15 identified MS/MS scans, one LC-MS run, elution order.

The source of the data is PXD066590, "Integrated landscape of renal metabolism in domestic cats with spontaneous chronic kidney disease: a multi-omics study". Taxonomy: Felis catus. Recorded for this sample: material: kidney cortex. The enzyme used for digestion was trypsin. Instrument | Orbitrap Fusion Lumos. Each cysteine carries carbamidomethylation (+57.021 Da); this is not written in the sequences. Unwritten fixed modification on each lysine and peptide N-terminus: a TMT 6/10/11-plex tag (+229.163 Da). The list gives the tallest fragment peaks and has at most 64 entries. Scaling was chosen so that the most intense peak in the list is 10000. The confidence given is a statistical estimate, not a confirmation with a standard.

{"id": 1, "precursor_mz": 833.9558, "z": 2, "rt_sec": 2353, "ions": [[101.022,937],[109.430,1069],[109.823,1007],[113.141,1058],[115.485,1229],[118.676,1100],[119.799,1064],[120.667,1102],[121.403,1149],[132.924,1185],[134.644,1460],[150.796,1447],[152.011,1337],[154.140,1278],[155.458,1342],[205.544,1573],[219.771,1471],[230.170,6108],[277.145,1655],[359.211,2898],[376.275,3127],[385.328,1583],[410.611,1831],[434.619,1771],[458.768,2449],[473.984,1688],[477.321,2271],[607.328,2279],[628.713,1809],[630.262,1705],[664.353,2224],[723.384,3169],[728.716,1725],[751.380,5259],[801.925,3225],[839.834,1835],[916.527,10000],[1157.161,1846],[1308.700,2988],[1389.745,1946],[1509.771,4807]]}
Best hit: EFTGSPPSSATK
Estimated confidence: very high
Fragment annotation:
y1 +K	376.28
y2 +T	477.32
y7	916.53
y7^2+	458.77
y11	1308.70
b1 +E	359.21
b3 +FT	607.33
b4 +G	664.35
b5 +S	751.38
a5	723.38
intact tag	230.17

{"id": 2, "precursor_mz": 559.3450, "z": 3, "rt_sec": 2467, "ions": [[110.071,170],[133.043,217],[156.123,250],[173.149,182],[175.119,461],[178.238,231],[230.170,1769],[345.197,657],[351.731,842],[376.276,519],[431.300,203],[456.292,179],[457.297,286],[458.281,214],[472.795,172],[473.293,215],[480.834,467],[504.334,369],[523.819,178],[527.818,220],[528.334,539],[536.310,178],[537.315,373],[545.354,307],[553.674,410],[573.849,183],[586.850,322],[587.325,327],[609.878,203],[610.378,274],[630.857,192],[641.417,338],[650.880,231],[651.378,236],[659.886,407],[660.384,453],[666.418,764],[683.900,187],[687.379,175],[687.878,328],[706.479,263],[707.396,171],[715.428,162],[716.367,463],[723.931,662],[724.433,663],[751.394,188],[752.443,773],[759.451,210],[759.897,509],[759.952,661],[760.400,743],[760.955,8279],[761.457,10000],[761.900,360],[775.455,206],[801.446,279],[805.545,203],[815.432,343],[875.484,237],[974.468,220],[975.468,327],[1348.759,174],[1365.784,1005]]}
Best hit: DLEEVKQK
Estimated confidence: high
Fragment annotation:
y1 +K	376.28
y2 +Q	504.33
y3^2+ +K	431.30
y4^2+ +V	480.83
y5^2+ +E	545.35
y6^2+ +E	609.88
y7^2+ +L	666.42
b1 +D	345.20
b2 +L	458.28
b3 +E	587.33
b4 +E	716.37
b5 +V	815.43
b6^2+ +K	586.85
b7^2+ +Q	650.88
p-NH3^3+	553.67
intact tag	230.17
y6^2+ 13C	610.38
b7^2+ 13C	651.38

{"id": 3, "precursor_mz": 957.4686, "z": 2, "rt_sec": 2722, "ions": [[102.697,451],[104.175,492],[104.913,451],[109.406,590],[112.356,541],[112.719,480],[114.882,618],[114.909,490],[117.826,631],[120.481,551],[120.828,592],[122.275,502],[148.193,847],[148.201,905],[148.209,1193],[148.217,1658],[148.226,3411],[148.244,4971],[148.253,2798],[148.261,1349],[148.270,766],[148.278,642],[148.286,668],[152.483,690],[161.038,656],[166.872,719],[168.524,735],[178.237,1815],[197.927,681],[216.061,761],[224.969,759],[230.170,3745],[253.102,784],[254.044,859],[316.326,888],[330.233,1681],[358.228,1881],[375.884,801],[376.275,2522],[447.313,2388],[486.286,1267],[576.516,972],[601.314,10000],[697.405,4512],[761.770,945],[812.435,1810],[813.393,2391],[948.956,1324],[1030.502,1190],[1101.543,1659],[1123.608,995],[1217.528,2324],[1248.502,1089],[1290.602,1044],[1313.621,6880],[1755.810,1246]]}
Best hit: QQDPDASMDSYAK
Estimated confidence: very high
Fragment annotation:
y1 +K	376.28
y2 +A	447.31
y4 +SY	697.41
y5 +D	812.44
y7 +SM	1030.50
y8 +A	1101.54
y10 +PD	1313.62
b1 +Q	358.23
b2 +Q	486.29
b3 +D	601.31
b5 +PD	813.39
b9	1217.53
a1	330.23
p-NH3^2+	948.96
intact tag	230.17

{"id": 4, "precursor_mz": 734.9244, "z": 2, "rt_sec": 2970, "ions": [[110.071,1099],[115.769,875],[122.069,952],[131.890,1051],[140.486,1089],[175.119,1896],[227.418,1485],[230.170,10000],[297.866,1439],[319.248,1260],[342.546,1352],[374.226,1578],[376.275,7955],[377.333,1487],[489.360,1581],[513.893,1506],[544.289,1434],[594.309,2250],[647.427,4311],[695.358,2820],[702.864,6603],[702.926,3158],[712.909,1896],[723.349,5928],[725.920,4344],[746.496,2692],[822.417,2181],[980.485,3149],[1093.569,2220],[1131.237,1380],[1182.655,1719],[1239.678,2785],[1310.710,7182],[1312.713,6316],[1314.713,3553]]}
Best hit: GSGYEVGTIK
Estimated confidence: very high
Fragment annotation:
y1 +K	376.28
y2 +I	489.36
y4 +GT	647.43
y5 +V	746.50
y9	1182.66
b2 +GS	374.23
b4 +GY	594.31
b5 +E	723.35
b6 +V	822.42
b8 +GT	980.49
b9 +I	1093.57
a5	695.36
p-H2O^2+	725.92
intact tag	230.17

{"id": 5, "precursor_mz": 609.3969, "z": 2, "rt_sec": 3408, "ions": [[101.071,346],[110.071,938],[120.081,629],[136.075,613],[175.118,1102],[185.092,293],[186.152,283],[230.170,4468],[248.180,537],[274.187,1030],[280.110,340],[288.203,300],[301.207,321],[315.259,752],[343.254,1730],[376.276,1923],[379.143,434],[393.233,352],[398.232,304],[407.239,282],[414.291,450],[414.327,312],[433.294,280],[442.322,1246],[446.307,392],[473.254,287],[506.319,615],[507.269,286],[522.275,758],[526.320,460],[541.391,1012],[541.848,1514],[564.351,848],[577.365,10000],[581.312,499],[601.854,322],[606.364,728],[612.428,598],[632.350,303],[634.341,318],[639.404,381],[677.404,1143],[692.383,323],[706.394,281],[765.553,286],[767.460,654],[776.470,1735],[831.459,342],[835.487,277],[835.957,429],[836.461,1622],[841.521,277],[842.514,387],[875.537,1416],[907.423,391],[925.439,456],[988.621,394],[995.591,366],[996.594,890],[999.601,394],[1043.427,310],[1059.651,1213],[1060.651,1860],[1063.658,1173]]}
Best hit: LVVATEK
Estimated confidence: high
Fragment annotation:
y1 +K	376.28
y3 +TE	606.36
y4 +A	677.40
y5 +V	776.47
y6 +V	875.54
b1 +L	343.25
b2 +V	442.32
b3 +V	541.39
b4 +A	612.43
b6 +TE	842.51
a1	315.26
a2	414.33
intact tag	230.17

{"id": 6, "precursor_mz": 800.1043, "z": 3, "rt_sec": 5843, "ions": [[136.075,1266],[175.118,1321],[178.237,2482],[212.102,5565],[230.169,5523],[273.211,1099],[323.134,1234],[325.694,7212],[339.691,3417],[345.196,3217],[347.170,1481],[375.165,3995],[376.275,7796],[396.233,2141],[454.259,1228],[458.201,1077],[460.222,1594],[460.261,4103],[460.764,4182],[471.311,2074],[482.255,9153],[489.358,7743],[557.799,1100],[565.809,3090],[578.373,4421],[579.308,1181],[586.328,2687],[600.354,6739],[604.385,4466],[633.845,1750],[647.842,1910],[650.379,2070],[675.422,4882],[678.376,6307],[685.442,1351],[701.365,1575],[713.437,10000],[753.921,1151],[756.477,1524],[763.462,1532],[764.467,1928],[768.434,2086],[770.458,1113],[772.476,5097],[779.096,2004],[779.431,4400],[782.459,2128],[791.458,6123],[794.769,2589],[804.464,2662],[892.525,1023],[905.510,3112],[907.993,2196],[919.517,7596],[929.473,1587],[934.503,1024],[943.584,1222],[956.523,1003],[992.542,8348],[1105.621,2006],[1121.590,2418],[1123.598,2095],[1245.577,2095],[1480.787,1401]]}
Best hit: DHPVIQPNYLSTEADIK
Estimated confidence: very high
Fragment annotation:
y1 +K	376.28
y2 +I	489.36
y3 +D	604.39
y4 +A	675.42
y5 +E	804.46
y6 +T	905.51
y7 +S	992.54
y8 +L	1105.62
b1 +D	345.20
b2 +H	482.26
b3 +P	579.31
b4 +V	678.38
b4^2+	339.69
b5 +I	791.46
b5^2+	396.23
b6 +Q	919.52
b6^2+	460.26
b8^2+ +PN	565.81
a2	454.26
a4	650.38
a5	763.46
internal PN	212.10
internal PNY	375.17
Y immonium	136.08
intact tag	230.17
b6^2+ 13C	460.76

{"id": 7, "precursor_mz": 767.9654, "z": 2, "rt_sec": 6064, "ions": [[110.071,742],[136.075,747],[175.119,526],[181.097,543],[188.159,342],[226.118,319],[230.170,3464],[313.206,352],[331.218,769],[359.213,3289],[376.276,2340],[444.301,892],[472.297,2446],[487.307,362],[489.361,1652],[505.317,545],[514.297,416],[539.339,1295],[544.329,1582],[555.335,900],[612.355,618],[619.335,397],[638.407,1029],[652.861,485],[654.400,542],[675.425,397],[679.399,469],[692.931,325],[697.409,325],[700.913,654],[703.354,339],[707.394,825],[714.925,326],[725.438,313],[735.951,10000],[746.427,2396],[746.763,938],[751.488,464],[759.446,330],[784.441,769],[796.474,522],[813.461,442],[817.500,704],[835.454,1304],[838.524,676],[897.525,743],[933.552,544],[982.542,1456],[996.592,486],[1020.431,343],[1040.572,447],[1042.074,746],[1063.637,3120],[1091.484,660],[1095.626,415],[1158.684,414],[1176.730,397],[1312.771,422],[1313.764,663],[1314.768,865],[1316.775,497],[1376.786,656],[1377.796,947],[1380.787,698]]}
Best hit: ELPQSIVYK
Estimated confidence: very high
Fragment annotation:
y1 +K	376.28
y2 +Y	539.34
y3 +V	638.41
y4 +I	751.49
y5 +S	838.52
y7 +PQ	1063.64
y8 +L	1176.73
b1 +E	359.21
b2 +L	472.30
b4 +PQ	697.41
b5 +S	784.44
b6 +I	897.53
b7 +V	996.59
b4-H2O	679.40
a1	331.22
a2	444.30
p-NH3^2+	759.45
Y immonium	136.08
intact tag	230.17

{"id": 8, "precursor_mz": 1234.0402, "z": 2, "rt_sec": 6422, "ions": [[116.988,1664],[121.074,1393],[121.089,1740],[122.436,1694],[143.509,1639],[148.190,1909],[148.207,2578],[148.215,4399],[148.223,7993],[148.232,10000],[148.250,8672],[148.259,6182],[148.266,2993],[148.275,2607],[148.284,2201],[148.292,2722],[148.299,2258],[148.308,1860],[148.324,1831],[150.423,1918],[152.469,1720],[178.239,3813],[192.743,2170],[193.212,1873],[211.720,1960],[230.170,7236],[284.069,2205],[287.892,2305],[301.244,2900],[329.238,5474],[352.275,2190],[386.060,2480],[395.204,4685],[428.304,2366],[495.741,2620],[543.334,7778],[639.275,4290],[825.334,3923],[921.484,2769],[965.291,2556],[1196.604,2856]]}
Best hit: VVDYSQFQESDDADEDYGR
Estimated confidence: high
Fragment annotation:
y3 +YGR	395.20
y5 +ED	639.28
y7 +AD	825.33
b1 +V	329.24
b2 +V	428.30
b3 +D	543.33
b6 +YSQ	921.48
b8 +FQ	1196.60
a1	301.24
intact tag	230.17

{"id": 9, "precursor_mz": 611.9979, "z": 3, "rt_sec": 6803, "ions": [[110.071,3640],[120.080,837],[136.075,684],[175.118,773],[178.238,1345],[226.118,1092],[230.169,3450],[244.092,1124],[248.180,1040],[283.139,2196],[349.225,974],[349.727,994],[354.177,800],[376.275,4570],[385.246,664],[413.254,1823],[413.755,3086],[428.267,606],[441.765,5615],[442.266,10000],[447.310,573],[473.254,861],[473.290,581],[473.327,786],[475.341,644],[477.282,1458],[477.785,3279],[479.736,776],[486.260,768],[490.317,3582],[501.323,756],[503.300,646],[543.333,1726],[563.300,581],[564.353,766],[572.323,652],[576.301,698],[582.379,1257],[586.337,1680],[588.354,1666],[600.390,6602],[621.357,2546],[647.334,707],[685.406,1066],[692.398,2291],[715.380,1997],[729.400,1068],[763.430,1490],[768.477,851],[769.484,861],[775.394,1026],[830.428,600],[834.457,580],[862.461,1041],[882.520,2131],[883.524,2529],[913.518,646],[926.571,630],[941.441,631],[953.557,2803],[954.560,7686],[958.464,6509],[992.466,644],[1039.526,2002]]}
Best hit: ENLEQDIAAMNK
Estimated confidence: very high
Fragment annotation:
y1 +K	376.28
y2 +N	490.32
y3 +M	621.36
y4 +A	692.40
y5 +A	763.43
b2 +EN	473.25
b3 +L	586.34
b4 +E	715.38
b6 +QD	958.46
y2-NH3	473.29
b6-NH3	941.44
intact tag	230.17
Another precursor seems to contribute: AM[+15.9949]GAAQVVVTDLSATR, charge 3, m/z 612.33; its peaks: y1 175.12, b4 576.30, b5 647.33, b6 775.39, y8 862.46

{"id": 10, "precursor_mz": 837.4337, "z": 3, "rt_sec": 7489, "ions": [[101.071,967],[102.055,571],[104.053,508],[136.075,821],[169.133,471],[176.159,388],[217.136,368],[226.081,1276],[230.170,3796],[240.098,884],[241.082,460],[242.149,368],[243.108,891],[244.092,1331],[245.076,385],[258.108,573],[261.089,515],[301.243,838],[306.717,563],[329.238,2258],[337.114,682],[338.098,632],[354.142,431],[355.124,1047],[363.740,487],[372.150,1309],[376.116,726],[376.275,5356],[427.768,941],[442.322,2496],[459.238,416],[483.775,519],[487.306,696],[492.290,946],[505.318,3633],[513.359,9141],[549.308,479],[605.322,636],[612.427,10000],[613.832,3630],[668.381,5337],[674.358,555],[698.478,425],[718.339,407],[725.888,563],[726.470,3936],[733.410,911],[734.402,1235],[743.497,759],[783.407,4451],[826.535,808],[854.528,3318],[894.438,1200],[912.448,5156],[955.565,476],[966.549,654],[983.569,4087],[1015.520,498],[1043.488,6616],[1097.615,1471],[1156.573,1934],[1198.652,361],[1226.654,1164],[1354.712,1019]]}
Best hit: VLAVNQENEQLMEDYEK
Estimated confidence: very high
Fragment annotation:
y1 +K	376.28
y2 +E	505.32
y3 +Y	668.38
y4 +D	783.41
y5 +E	912.45
y6 +M	1043.49
y7 +L	1156.57
b1 +V	329.24
b2 +L	442.32
b3 +A	513.36
b4 +V	612.43
b5 +N	726.47
b6 +Q	854.53
b7 +E	983.57
b8 +N	1097.62
b9 +E	1226.65
b10 +Q	1354.71
y2-H2O	487.31
y5-H2O	894.44
b7-NH3	966.55
a1	301.24
a5	698.48
a6	826.54
internal EN-H2O	226.08
internal QE-H2O	240.10
internal QL	242.15
internal NQ	243.11
internal EN	244.09
internal ED	245.08
internal QE	258.11
internal ME	261.09
internal NQE-H2O	354.14
internal NQE	372.15
internal MED	376.12
Q immonium	101.07
E immonium	102.06
M immonium	104.05
Y immonium	136.08
intact tag	230.17

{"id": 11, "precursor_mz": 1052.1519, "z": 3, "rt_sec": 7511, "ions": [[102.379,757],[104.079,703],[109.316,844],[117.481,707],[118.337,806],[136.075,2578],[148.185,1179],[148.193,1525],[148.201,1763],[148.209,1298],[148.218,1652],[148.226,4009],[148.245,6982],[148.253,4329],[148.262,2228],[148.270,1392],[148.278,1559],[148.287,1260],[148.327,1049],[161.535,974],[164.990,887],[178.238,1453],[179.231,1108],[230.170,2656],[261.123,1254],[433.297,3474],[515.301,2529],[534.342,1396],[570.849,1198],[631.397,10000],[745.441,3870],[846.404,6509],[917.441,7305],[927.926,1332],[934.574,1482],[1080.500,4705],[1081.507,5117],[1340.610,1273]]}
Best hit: GIDSEDAYPYVGQDESCMYNPTGK
Estimated confidence: high
Fragment annotation:
y2 +GK	433.30
y3 +T	534.34
y4 +P	631.40
y5 +N	745.44
b3 +GID	515.30
b6 +SED	846.40
b7 +A	917.44
b8 +Y	1080.50
b10 +PY	1340.61
internal YP	261.12
Y immonium	136.08
intact tag	230.17
b8 13C	1081.51

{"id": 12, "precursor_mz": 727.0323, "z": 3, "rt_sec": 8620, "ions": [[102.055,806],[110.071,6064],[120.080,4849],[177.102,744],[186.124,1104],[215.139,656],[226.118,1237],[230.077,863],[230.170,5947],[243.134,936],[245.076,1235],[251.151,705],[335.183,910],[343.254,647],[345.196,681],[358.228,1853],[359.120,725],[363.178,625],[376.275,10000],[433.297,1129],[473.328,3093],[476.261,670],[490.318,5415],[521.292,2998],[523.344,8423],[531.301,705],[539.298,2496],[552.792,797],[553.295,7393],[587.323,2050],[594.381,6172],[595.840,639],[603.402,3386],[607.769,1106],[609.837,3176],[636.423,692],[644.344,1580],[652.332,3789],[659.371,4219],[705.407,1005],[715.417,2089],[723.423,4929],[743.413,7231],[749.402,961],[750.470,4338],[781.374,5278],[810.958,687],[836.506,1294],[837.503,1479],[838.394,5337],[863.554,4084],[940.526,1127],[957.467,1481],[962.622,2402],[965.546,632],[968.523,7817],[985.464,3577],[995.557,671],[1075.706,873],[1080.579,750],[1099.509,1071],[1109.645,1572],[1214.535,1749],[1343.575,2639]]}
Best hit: QYMEGFNDELEAFK
Estimated confidence: very high
Fragment annotation:
y1 +K	376.28
y2 +F	523.34
y3 +A	594.38
y4 +E	723.42
y5 +L	836.51
y6 +E	965.55
y7 +D	1080.58
b1 +Q	358.23
b2 +Y	521.29
b3 +M	652.33
b4 +E	781.37
b5 +G	838.39
b6 +F	985.46
b7 +N	1099.51
b8 +D	1214.54
b9 +E	1343.58
y4-H2O	705.41
a6	957.47
internal EL-CO	215.14
internal ND	230.08
internal EL	243.13
internal DE	245.08
internal NDE	359.12
E immonium	102.06
F immonium	120.08
intact tag	230.17
Another precursor seems to contribute: IEDGVPQHLVLFLGGK, charge 3, m/z 727.43; its peaks: y2 433.30, y3 490.32, b3 587.32, y4 603.40, b4 644.34, b5 743.41, y5 750.47, y6 863.55, y7 962.62, b7 968.52, y8 1075.71

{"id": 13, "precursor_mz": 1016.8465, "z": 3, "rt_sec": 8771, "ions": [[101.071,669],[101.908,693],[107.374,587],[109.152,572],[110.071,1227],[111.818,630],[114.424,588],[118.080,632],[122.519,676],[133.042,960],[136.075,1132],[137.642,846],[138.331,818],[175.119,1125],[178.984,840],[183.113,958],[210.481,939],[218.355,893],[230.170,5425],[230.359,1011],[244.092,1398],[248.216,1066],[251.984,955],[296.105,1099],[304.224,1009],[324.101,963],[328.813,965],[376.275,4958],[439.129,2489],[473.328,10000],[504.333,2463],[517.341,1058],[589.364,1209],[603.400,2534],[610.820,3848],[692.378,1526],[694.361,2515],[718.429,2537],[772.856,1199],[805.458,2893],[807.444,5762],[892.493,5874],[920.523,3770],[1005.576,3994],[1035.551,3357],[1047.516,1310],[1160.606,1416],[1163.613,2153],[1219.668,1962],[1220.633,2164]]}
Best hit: FTSELLDQGASQCYDVLSSDVQK
Estimated confidence: very high
Fragment annotation:
y1 +K	376.28
y2 +Q	504.33
y3 +V	603.40
y4 +D	718.43
y5 +S	805.46
y6 +S	892.49
y7 +L	1005.58
y9 +DV	1219.67
b4	694.36
b5 +L	807.44
b6 +L	920.52
b7 +D	1035.55
b8 +Q	1163.61
b9 +G	1220.63
internal DQ	244.09
internal CY-CO	296.11
internal CY	324.10
internal CYD	439.13
Q immonium	101.07
C(cam) immonium	133.04
Y immonium	136.08
intact tag	230.17

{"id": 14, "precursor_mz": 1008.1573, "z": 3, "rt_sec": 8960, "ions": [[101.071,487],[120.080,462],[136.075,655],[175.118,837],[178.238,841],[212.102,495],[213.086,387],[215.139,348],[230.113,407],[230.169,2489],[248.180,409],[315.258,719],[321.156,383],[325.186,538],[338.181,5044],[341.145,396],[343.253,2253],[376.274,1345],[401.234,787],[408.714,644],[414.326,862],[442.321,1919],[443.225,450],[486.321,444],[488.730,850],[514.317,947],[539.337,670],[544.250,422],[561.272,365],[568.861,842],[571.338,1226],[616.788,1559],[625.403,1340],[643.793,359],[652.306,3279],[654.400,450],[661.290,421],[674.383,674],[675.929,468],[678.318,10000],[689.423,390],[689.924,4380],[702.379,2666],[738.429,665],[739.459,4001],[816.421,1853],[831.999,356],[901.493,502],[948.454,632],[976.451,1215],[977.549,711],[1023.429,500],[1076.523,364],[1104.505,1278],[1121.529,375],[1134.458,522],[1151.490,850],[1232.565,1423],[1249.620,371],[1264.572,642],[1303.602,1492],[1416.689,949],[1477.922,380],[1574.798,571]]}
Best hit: GNLGMNCQQALQTLIQETDPGADYR
Estimated confidence: very high
Fragment annotation:
y1 +R	175.12
y2 +Y	338.18
y6	678.32
y9 +ETD	1023.43
y10 +Q	1151.49
y11 +I	1264.57
b2 +GN	401.23
b3 +L	514.32
b4 +G	571.34
b5 +M	702.38
b6 +N	816.42
b7 +C	976.45
b8 +Q	1104.51
b9 +Q	1232.57
b10 +A	1303.60
b11 +L	1416.69
y2-NH3	321.16
y6-NH3	661.29
y10-NH3	1134.46
a3	486.32
a5	674.38
a7	948.45
internal QT-H2O	212.10
internal DP	213.09
internal TL	215.14
internal QT	230.11
internal DPGA	341.15
Q immonium	101.07
Y immonium	136.08
intact tag	230.17

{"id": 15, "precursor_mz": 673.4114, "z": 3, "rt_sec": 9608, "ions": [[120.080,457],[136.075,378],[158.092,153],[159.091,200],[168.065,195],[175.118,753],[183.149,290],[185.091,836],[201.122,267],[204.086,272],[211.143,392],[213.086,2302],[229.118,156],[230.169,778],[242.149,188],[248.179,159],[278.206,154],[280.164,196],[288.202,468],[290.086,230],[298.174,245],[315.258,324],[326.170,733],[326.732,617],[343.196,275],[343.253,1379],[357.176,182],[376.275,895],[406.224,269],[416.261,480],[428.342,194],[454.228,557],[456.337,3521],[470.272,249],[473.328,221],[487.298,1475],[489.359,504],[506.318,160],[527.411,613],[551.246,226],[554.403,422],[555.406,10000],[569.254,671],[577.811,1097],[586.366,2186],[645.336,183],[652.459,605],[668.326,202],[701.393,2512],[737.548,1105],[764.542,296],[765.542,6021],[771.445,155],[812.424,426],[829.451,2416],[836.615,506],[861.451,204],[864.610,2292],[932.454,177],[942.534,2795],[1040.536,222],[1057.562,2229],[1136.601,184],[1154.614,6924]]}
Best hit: LLVPLVPDLQDVAQLR
Estimated confidence: very high
Fragment annotation:
y1 +R	175.12
y2 +L	288.20
y3 +Q	416.26
y4 +A	487.30
y5 +V	586.37
y6 +D	701.39
y7 +Q	829.45
y8 +L	942.53
y9 +D	1057.56
y10 +P	1154.61
y10^2+	577.81
b1 +L	343.25
b2 +L	456.34
b3 +V	555.41
b4 +P	652.46
b5 +L	765.54
b6 +V	864.61
y1-NH3	158.09
y4-NH3	470.27
y7-NH3	812.42
y7-H2O^2+	406.22
y9-NH3	1040.54
y10-H2O	1136.60
a1	315.26
a2	428.34
a3	527.41
a5	737.55
a6	836.62
internal PL-CO	183.15
internal PD-CO	185.09
internal DL-CO	201.12
internal PL	211.14
internal PD	213.09
internal DL	229.12
internal LQ	242.15
internal PDL	326.17
internal DLQ	357.18
internal PDLQ	454.23
internal PDLQD	569.25
internal PDLQDV	668.33
intact tag	230.17